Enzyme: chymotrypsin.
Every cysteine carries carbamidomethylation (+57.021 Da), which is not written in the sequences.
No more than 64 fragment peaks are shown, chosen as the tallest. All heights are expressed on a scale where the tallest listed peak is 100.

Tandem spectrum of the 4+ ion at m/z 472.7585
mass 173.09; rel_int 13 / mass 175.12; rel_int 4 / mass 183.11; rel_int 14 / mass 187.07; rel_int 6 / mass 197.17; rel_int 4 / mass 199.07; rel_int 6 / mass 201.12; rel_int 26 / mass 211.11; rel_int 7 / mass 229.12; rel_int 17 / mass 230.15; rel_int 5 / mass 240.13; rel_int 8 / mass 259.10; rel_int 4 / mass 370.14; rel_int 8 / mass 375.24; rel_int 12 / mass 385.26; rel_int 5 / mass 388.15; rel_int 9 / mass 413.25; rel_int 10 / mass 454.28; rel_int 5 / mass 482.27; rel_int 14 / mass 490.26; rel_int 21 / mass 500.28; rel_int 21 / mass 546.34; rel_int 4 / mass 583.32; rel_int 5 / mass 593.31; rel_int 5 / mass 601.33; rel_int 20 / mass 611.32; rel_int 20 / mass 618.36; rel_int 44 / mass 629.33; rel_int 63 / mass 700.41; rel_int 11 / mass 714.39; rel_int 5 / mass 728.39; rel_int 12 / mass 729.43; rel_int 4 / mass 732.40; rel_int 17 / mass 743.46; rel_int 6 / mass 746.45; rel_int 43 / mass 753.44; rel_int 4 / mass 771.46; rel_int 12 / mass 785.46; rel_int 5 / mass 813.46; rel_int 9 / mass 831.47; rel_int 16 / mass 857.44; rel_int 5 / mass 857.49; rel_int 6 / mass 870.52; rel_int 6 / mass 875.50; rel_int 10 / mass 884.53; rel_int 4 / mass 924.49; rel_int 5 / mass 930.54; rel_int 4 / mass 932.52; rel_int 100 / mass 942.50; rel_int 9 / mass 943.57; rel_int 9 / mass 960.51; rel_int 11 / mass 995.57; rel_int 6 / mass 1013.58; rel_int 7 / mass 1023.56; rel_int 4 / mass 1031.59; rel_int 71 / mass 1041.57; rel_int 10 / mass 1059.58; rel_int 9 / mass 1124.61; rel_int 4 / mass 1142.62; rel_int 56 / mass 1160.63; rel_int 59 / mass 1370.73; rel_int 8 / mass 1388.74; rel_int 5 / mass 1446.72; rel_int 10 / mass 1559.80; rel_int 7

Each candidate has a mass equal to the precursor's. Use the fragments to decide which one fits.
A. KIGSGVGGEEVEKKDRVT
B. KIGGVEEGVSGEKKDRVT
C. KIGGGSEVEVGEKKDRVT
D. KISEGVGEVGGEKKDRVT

Select C (KIGGGSEVEVGEKKDRVT). Matching b and y ions: 5 for A, 6 for B, 14 for C and 7 for D.

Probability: 0.99
Annotation: 932.52 (y8+), 1031.59 (y9+), 629.33 (b7+), 1160.63 (y10+), 1142.62 (y10-H2O+), 618.36 (y5+), 746.45 (y6+), 201.12 (y2-H2O+), 490.26 (y4+), 500.28 (b6+), 611.32 (b7-H2O+), 601.33 (y5-NH3+), 229.12 (internal-EV), 482.27 (b6-H2O+), 375.24 (y3+), 728.39 (b8+), 875.50 (y7+), 413.25 (b5+), 1370.73 (y12-H2O+), 211.11 (internal-EV-H2O), 1013.58 (y9-H2O+), 187.07 (internal-GE), 857.49 (y7-H2O+), 385.26 (a5+), 1388.74 (y12+), 857.44 (b9+), 259.10 (internal-GGGS), 729.43 (y6-NH3+)